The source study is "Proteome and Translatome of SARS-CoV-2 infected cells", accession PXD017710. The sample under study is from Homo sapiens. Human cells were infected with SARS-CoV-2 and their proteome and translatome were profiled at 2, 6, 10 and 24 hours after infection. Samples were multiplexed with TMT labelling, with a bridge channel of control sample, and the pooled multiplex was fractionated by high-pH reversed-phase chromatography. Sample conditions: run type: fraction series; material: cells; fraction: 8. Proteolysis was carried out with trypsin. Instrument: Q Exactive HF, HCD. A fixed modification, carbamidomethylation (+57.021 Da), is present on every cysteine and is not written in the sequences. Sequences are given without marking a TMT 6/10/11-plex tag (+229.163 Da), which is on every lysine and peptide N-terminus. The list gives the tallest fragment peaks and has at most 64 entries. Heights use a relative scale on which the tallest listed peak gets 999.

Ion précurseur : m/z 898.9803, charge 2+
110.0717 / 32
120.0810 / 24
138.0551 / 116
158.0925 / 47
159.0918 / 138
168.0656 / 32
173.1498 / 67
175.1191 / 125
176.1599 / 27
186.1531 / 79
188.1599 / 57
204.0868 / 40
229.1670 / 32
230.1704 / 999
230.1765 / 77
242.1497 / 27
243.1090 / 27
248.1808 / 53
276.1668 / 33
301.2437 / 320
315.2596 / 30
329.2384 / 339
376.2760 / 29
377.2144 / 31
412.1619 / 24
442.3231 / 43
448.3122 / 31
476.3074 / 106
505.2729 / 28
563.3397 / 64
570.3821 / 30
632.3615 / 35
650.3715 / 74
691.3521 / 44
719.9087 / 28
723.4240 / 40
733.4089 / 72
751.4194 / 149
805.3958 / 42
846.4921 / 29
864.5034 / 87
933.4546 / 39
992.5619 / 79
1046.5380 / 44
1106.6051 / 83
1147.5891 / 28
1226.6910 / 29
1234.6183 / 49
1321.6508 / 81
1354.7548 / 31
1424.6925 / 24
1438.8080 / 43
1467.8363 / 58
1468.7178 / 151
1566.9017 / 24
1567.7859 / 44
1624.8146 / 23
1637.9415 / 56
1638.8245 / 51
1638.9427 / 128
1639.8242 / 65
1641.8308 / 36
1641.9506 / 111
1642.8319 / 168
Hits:
1. VFSSTLQNWQTTR [confident, 99%]
Chemical formula: C77[13C]4H126N21[15N]O24
Share of listed intensity explained: 67%
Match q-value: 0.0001
Protein match: Exportin-T (XPOT, O43592)
Location: 430-442
Observed mass: 1795.946 Da
Order not fixed by the main ion series: none
Marked peaks: 175.1191 is y1, 276.1668 is y2, 377.2144 is y3, 505.2729 is y4, 691.3521 is y5, 805.3958 is y6, 933.4546 is y7, 1046.5380 is y8, 1147.5891 is y9, 1234.6183 is y10, 1321.6508 is y11, 1468.7178 is y12, 329.2384 is b1, 476.3074 is b2, 563.3397 is b3, 650.3715 is b4, 751.4194 is b5, 864.5034 is b6, 992.5619 is b7, 1106.6051 is b8, 158.0925 is y1-NH3, 632.3615 is b4-H2O, 733.4089 is b5-H2O, 846.4921 is b6-H2O, 301.2437 is a1, 448.3122 is a2, 723.4240 is a5, 242.1497 is int. LQ, 243.1090 is int. QN, 120.0810 is Imm-F, 159.0918 is Imm-W, 230.1704 is intact tag